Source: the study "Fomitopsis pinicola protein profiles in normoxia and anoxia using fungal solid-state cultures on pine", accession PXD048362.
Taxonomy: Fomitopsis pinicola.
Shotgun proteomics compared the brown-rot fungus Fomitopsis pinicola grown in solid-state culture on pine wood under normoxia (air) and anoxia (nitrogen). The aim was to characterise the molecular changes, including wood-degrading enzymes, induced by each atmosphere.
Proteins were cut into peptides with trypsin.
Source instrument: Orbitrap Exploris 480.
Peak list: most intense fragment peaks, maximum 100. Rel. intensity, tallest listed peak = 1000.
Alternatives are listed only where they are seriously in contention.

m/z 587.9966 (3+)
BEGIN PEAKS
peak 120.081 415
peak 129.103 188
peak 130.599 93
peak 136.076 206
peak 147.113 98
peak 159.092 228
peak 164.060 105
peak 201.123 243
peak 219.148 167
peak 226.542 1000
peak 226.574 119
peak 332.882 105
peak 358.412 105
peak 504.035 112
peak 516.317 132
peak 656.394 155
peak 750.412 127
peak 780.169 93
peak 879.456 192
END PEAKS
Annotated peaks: y4 516.317, y6 +YA 750.412, y7 +E 879.456, b6 656.394, imm(Y) 136.076
Ranking:
  KLSDLVVQEYAELVR - 90%
Elemental formula: C79H132N20O25 | Theoretical neutral mass: 1760.9672 Da | Matched intensity: 21% | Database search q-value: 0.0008 | Protein match: Uncharacterized protein (FOMPIDRAFT_97491, S8FA02) | Precursor neutral mass: 1760.968 Da | Order taken from the database: K1-V6, V7-Q8, Y10-A11, E12-R15